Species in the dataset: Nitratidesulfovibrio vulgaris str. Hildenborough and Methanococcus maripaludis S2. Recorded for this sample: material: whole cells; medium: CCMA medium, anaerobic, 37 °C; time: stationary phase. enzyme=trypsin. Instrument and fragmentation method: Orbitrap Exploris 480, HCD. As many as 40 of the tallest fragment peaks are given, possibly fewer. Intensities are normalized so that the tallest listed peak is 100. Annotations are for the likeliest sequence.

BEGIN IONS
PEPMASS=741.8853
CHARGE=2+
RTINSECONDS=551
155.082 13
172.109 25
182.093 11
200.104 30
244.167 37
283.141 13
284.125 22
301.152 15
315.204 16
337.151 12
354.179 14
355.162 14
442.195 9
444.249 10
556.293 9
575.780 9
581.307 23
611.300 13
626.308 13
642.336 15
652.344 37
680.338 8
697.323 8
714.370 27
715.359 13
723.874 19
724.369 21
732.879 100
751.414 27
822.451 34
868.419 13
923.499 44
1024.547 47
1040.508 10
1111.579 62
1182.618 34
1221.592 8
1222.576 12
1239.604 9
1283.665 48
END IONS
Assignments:
- y2, 244.167
- y3, 315.204
- y4, 444.249
- y5, 581.307
- y6, 652.344
- y7, 751.414
- y8, 822.451
- y9, 923.499
- y10, 1024.547
- y11, 1111.579
- y11^2, 556.293
- y12, 1182.618
- y13, 1283.665
- y13^2, 642.336
- b2, 200.104
- b3, 301.152
- b13, 1239.604
- b2-18, 182.093
- b3-18, 283.141
- b3-17, 284.125
- b4-18, 354.179
- b4-17, 355.162
- b5-17, 442.195
- b12-18^2, 575.780
- b13-18, 1221.592
- b13-17, 1222.576
- b13-18^2, 611.300
- a2, 172.109
- precursor-18^2, 732.879
Interpretation: QATASTTAVAHEAPK
Confidence: firm
Not ruled out: none
PTMs: none
Calculated monoisotopic mass: 1481.7474 Da
Precursor mass error: +5.8 ppm
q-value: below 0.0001
Protein: Lipoprotein, putative (DVU_3125, Q726I2)
Position in protein: 77-91
Protein's organism: Nitratidesulfovibrio vulgaris
Measured neutral mass: 1481.756 Da